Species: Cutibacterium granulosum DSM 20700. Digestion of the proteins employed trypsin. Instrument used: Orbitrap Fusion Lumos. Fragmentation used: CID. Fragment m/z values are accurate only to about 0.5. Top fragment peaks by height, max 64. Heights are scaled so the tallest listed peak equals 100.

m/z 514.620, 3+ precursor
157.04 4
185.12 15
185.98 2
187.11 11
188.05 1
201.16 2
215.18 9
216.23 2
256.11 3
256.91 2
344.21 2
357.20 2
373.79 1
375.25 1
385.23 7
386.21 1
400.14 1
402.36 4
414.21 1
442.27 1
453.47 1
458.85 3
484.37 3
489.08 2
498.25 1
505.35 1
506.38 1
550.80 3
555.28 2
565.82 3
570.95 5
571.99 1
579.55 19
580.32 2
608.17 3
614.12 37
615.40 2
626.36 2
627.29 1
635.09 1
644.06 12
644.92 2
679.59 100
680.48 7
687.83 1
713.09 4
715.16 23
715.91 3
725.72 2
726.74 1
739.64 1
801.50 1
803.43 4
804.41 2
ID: IAAEGALLGAYHISR, 0.99
Mods: none
Molecular formula: C69H112N20O20
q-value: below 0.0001
Precursor neutral mass: 1540.838 Da
Order taken from the database: A6-L7, G9-R15
Annotated peaks:
157.04 4 none
185.12 15 b2+
185.98 2 none
187.11 11 none
188.05 1 none
201.16 2 none
215.18 9 none
216.23 2 none
256.11 3 b3+
256.91 2 none
344.21 2 none
357.20 2 none
373.79 1 none
375.25 1 none
385.23 7 b4+
386.21 1 b4+ isotope
400.14 1 none
402.36 4 y7++
414.21 1 none
442.27 1 none
453.47 1 none
458.85 3 y8++
484.37 3 none
489.08 2 none
498.25 1 none
505.35 1 none
506.38 1 none
550.80 3 y10++
555.28 2 none
565.82 3 none
570.95 5 none
571.99 1 none
579.55 19 y11++
580.32 2 none
608.17 3 none
614.12 37 none
615.40 2 none
626.36 2 b7+
627.29 1 b7+ isotope
635.09 1 none
644.06 12 y12++
644.92 2 none
679.59 100 y13++
680.48 7 none
687.83 1 none
713.09 4 none
715.16 23 y14++
715.91 3 none
725.72 2 none
726.74 1 none
739.64 1 none
801.50 1 none
803.43 4 y7+
804.41 2 y7+ isotope